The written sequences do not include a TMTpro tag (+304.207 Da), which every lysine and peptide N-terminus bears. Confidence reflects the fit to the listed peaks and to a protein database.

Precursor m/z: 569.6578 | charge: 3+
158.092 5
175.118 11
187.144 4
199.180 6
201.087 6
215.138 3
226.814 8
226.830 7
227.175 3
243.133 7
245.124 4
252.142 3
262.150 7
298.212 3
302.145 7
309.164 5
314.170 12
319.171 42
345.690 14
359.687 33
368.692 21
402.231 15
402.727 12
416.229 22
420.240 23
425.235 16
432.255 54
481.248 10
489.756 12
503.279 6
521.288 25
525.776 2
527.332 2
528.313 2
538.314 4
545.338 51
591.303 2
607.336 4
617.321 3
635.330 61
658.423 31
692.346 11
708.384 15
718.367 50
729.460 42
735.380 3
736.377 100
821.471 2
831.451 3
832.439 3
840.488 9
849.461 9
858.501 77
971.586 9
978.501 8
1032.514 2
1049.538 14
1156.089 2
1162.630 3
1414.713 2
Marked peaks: y1 +R at 175.12; y2 +S at 262.15; y3 +G at 319.17; y4 +L at 432.26; y5 +I at 545.34; y6 +L at 658.42; y7 +A at 729.46; y8 +E at 858.50; y9 +I at 971.59; b1 +D at 420.24; b2 +T at 521.29; b3 +N at 635.33; b4 +T at 736.38; b5 +I at 849.46; b6 +E at 978.50; b7 +A at 1049.54; b8 +L at 1162.63; y1-NH3 at 158.09; y2-NH3 at 245.12; y3-NH3 at 302.15; y5-H2O at 527.33; y5-NH3 at 528.31; y8-H2O at 840.49; b2-H2O at 503.28; b3-H2O at 617.32; b4-H2O at 718.37; b5-H2O at 831.45; b5-NH3 at 832.44; b7-NH3 at 1032.51; a3 at 607.34; a4 at 708.38; a5 at 821.47; int TI-CO at 187.14; int LI-CO at 199.18; int EA at 201.09; int TI at 215.14; int LI at 227.18; int IE at 243.13; int ALI at 298.21; int IEA at 314.17
Peptide candidates:
  DTNTIEALILGSR, high
PTMs: only the fixed ones; Intensity explained: 78%; Cleavages seen: 12 of 12; Protein: Universal stress protein (Bd3193, Q6MIG5); Protein positions: 104-116; Species: Bdellovibrio bacteriovorus

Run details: The biological source of the sample is Bdellovibrio bacteriovorus HD100. Conditions of this sample: strain: HD100 and K-12 MG1655; material: cell pellet; genotype: wild type; medium: Ca/HEPES buffer. The protease used was trypsin. The mass spectrometer used for acquisition was Orbitrap Fusion Lumos.